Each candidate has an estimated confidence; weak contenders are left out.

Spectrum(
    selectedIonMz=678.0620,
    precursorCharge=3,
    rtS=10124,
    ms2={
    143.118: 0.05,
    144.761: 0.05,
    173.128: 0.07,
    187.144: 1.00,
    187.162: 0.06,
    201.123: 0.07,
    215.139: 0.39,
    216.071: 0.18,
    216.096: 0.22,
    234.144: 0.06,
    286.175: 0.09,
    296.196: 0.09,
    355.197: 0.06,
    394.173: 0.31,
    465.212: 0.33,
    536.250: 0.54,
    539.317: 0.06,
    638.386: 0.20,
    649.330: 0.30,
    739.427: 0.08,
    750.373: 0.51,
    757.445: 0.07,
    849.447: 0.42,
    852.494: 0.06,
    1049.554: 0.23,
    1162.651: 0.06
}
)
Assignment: TIATGLVTLLSIVTLAAC[Carbamidomethyl]SK
Confidence in the match: very strong
Alternative assignments: n/a
PTMs: carbamidomethylation on C18 | Molecular formula: C90H162N22O28S | Error: -0.4 ppm | Bond coverage: 12 of 19 | Protein's organism: Streptococcus mutans | Residues whose order the peaks leave open: T1-I2, T4-T8, S11-I12, S19-K20
Fragment annotation:
| m/z | ion |
|---|---|
| 234.144 | y2 |
| 394.173 | y3 |
| 465.212 | y4 |
| 536.250 | y5 |
| 649.330 | y6 |
| 750.373 | y7 |
| 849.447 | y8 |
| 1049.554 | y10 |
| 1162.651 | y11 |
| 215.139 | b2 |
| 286.175 | b3 |
| 757.445 | b8 |
| 539.317 | b6-H2O |
| 638.386 | b7-H2O |
| 739.427 | b8-H2O |
| 187.144 | a2 |
| 173.128 | VT-CO internal |
| 201.123 | VT internal |

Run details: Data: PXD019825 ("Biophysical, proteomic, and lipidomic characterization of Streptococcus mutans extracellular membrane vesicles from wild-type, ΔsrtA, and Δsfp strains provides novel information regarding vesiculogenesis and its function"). Species: Streptococcus mutans serotype C. The sample: material: cytoplasmic membrane; medium: Terleckyj defined medium; genotype: sfp deletion. Proteolysis was carried out with trypsin. Recorded on Q Exactive HF.